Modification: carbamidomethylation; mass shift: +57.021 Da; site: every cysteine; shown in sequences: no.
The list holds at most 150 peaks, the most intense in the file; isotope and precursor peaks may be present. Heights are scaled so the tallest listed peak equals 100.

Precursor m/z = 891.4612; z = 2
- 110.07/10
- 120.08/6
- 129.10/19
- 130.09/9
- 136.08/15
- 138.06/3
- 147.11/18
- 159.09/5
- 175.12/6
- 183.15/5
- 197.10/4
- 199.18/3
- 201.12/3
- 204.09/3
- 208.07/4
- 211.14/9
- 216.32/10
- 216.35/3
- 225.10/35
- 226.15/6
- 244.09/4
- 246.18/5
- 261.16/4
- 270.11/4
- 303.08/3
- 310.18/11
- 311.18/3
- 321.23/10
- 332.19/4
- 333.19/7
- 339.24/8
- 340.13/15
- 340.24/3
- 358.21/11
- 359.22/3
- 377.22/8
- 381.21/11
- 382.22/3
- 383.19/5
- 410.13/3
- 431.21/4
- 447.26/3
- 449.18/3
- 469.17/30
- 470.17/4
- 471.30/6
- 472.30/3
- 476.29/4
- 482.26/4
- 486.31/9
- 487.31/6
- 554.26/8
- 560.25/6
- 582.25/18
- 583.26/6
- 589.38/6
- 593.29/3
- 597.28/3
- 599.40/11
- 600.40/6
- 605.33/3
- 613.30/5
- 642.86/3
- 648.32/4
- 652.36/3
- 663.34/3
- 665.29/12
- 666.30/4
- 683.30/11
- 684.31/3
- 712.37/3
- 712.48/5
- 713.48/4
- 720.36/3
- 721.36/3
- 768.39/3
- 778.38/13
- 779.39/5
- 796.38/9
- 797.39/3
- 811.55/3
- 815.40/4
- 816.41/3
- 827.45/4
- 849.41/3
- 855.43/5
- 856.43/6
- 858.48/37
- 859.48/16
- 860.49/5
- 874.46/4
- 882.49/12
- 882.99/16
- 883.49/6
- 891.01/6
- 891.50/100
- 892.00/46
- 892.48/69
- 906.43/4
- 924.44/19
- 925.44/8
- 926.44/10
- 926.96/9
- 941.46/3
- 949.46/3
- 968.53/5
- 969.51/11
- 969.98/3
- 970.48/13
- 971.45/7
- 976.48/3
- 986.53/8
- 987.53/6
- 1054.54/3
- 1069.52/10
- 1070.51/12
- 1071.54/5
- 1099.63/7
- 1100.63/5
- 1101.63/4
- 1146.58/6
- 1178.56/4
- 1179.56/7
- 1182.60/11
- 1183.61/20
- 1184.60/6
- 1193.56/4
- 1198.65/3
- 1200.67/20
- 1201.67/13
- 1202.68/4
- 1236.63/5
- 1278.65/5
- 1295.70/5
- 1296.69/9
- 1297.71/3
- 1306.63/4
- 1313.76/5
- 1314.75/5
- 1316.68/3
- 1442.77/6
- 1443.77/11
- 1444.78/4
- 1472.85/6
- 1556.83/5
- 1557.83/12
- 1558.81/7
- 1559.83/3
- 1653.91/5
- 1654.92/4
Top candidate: SHDEITIQPGDIVMVK
Probability correct: 0.99
PTMs: none
Elemental formula: C77H128N20O26S
Calculated mass: 1780.9029 Da
Error: +2.8 ppm
Explained intensity: 38%
Backbone bonds with an ion: 12 of 15
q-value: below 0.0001
Protein match: Intersectin-1 (ITSN1, Q15811)
Protein positions: 755-770
Annotation:
mz,ion
110.07,immonium H
129.10,y1-H2O
130.09,y1-NH3
147.11,y1
197.10,a2
225.10,b2
246.18,y2
270.11,int(PGD)
340.13,b3
377.22,y3
383.19,int(PGDI)
469.17,b4
470.17,b4+i
476.29,y4
482.26,int(PGDIV)
554.26,a5
582.25,b5
583.26,b5+i
589.38,y5
597.28,b11²⁺
613.30,int(PGDIVM)
665.29,b6-H2O
683.30,b6
684.31,b6+i
778.38,b7-H2O
779.39,b7-H2O+i
796.38,b7
797.39,b7+i
858.48,y8
859.48,y8+i
860.49,y8+2i
906.43,b8-H2O
924.44,b8
925.44,b8+i
968.53,y9-H2O
969.51,y9-NH3
986.53,y9
987.53,y9+i
1099.63,y10
1193.56,b11
1200.67,y11
1201.67,y11+i
1306.63,b12
1313.76,y12
1314.75,y12+i
1442.77,y13
1443.77,y13+i
1557.83,y14
Likely co-fragmented peptide: KPLFIIVDSSNSVAYK, charge 2, m/z 891.00; its peaks: b2 226.15, y2 310.18, b3 339.24, y3 381.21, b4 486.31, b5 599.40, y7 768.39, b7 811.55, y8 855.43, y10 1069.52, b10 1100.63, y11 1182.60

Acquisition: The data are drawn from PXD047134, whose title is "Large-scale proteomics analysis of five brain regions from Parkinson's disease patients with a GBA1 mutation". The sample was prepared from Homo sapiens. Experimental condition: material: brain tissue; clinical group: idiopathic Parkinson's disease. Enzymatic digestion was performed using trypsin. MS/MS on Q Exactive HF, fragmentation by HCD.